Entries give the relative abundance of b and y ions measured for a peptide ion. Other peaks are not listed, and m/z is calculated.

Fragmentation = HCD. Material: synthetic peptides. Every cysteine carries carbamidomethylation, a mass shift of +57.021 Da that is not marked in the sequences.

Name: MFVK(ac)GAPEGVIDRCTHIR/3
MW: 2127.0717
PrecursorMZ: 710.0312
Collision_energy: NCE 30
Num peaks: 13
175.119 4 y1
279.116 21 b2
378.185 5 b3
421.724 4 y6^2+
548.290 2 b4
613.825 6 y10^2+
726.872 32 y12^2+
762.391 12 y13^2+
790.902 100 y14^2+
842.441 2 y6
875.954 63 y15^2+
925.489 38 y16^2+
999.023 6 y17^2+

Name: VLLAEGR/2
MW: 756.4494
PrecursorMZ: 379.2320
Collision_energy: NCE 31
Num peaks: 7
175.119 8 y1
213.160 18 b2
232.140 27 y2
361.183 12 y3
432.220 45 y4
545.304 100 y5
658.388 25 y6

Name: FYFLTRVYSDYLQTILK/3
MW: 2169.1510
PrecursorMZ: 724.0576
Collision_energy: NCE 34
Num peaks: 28
147.113 35 y1
187.144 5 y3^2+
260.197 56 y2
311.139 73 b2
373.281 15 y3
414.724 3 b6^2+
458.207 11 b3
474.329 23 y4
602.387 17 y5
672.339 2 b5
715.471 16 y6
749.917 2 y12^2+
800.441 21 y13^2+
828.440 8 b6
856.983 43 y14^2+
878.535 15 y7
927.509 7 b7
930.517 100 y15^2+
993.562 8 y8
1012.049 14 y16^2+
1012.530 25 b16^2+
1080.594 11 y9
1090.572 3 b8
1177.604 1 b9
1243.657 6 y10
1292.631 13 b10
1342.725 4 y11
1455.694 2 b11

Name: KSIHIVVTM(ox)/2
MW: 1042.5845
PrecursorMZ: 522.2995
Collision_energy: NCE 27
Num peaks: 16
166.053 100 y1
267.101 93 y2
329.218 4 b3
339.719 5 b6^2+
366.169 25 y3
389.253 5 b7^2+
439.777 11 b8^2+
465.238 17 y4
466.277 13 b4
578.322 5 y5
579.361 29 b5
678.430 36 b6
715.381 6 y6
777.498 65 b7
828.465 3 y7
915.497 5 y8

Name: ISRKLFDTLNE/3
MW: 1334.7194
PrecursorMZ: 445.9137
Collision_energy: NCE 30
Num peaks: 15
148.060 52 y1
201.123 8 b2
262.103 13 y2
299.705 4 b5^2+
357.224 5 b3
373.240 10 b6^2+
430.753 20 b7^2+
481.277 100 b8^2+
485.319 5 b4
537.819 24 b9^2+
594.840 41 b10^2+
598.404 10 b5
745.472 13 b6
860.499 14 b7
961.547 9 b8

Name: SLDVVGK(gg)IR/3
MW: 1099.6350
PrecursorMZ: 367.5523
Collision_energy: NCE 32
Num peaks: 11
175.119 21 y1
201.123 20 b2
265.674 7 y3^2+
288.203 16 y2
316.150 23 b3
343.719 4 y5^2+
415.219 3 b4
530.341 30 y3
587.362 100 y4
686.431 68 y5
900.526 2 y7

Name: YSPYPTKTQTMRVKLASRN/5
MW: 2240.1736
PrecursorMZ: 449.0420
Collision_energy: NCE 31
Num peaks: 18
133.061 3 y1
251.103 11 b2
348.155 2 b3
376.194 3 y3
447.231 6 y4
468.930 2 y12^3+
511.628 9 y13^3+
537.814 3 y9^2+
545.310 9 y14^3+
560.315 4 y5
577.661 100 y15^3+
588.338 9 y10^2+
632.016 18 y16^3+
652.367 7 y11^2+
702.891 16 y12^2+
766.938 11 y13^2+
817.462 12 y14^2+
865.988 2 y15^2+

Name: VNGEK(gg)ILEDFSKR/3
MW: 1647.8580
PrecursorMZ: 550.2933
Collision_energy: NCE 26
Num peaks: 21
175.119 4 y1
214.119 17 b2
269.161 3 y4^2+
271.140 2 b3
326.674 5 y5^2+
390.246 6 y3
391.196 4 y6^2+
447.738 8 y7^2+
504.280 4 y8^2+
537.314 6 y4
625.349 9 y9^2+
652.341 13 y5
689.870 6 y10^2+
718.381 100 y11^2+
755.405 7 b6
775.402 82 y12^2+
781.384 32 y6
868.489 2 b7
894.468 10 y7
997.531 2 b8
1007.552 3 y8